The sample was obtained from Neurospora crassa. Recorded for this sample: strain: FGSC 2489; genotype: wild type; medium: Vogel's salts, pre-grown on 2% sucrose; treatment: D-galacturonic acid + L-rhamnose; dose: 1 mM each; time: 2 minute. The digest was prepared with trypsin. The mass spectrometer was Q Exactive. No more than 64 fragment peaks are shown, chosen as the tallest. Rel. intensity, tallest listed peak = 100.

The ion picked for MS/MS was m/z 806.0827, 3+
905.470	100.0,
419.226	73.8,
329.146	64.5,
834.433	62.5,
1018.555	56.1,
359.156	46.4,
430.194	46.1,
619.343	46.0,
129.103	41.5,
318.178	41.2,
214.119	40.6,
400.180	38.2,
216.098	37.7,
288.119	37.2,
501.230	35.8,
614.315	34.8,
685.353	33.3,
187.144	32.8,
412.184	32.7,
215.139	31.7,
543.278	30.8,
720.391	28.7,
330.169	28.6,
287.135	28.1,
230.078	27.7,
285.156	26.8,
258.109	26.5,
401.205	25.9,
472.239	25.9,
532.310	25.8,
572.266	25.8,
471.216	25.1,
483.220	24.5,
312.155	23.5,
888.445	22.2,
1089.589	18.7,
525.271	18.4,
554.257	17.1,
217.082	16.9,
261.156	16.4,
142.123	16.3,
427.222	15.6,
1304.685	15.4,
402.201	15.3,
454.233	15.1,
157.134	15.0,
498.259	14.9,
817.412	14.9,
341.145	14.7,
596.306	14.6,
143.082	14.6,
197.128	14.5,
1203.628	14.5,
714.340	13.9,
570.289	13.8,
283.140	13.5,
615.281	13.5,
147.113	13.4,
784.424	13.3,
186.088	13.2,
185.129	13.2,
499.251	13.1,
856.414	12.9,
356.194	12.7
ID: ITDAAAAAVNDVTNALANTSLTGNK
Conf.: 99%
Next best: none
Modified residues: none; Elemental formula: C100H170N30O39; Theoretical neutral mass: 2415.2241 Da; Matched intensity: 81%; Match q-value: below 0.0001; Protein match: Grp1p (NCU07735, Q7S8Q6); Location: 8-32
Fragment annotation:
905.470	100.0 y9,
419.226	73.8 y4,
329.146	64.5 int(VND),
834.433	62.5 y8,
1018.555	56.1 y10,
359.156	46.4 int(TDAA),
430.194	46.1 int(NDVT),
619.343	46.0 y6,
129.103	41.5 y1-H2O,
318.178	41.2 y3,
214.119	40.6 int(VN),
400.180	38.2 unknown,
216.098	37.7 int(TN),
288.119	37.2 int(TDA),
501.230	35.8 unknown,
614.315	34.8 b7,
685.353	33.3 b8,
187.144	32.8 a2,
412.184	32.7 unknown,
215.139	31.7 b2,
543.278	30.8 b6,
720.391	28.7 y7,
330.169	28.6 b3,
287.135	28.1 int(TNA),
230.078	27.7 int(ND),
285.156	26.8 int(AVN),
258.109	26.5 int(DAA),
401.205	25.9 b4,
472.239	25.9 b5,
532.310	25.8 y5,
572.266	25.8 unknown,
471.216	25.1 unknown,
483.220	24.5 unknown,
312.155	23.5 b3-H2O,
888.445	22.2 y9-NH3,
1089.589	18.7 y11,
525.271	18.4 b6-H2O,
554.257	17.1 unknown,
217.082	16.9 int(TD),
261.156	16.4 y2,
142.123	16.3 unknown,
427.222	15.6 unknown,
1304.685	15.4 y13,
402.201	15.3 y4-NH3,
454.233	15.1 b5-H2O,
157.134	15.0 int(AL-CO),
498.259	14.9 unknown,
817.412	14.9 y8-NH3,
341.145	14.7 unknown,
596.306	14.6 b7-H2O,
143.082	14.6 int(AA),
197.128	14.5 b2-H2O,
1203.628	14.5 y12,
714.340	13.9 unknown,
570.289	13.8 unknown,
283.140	13.5 unknown,
615.281	13.5 unknown,
147.113	13.4 y1,
784.424	13.3 b9,
186.088	13.2 int(NA),
185.129	13.2 int(AL),
499.251	13.1 unknown,
856.414	12.9 unknown,
356.194	12.7 int(AAVN)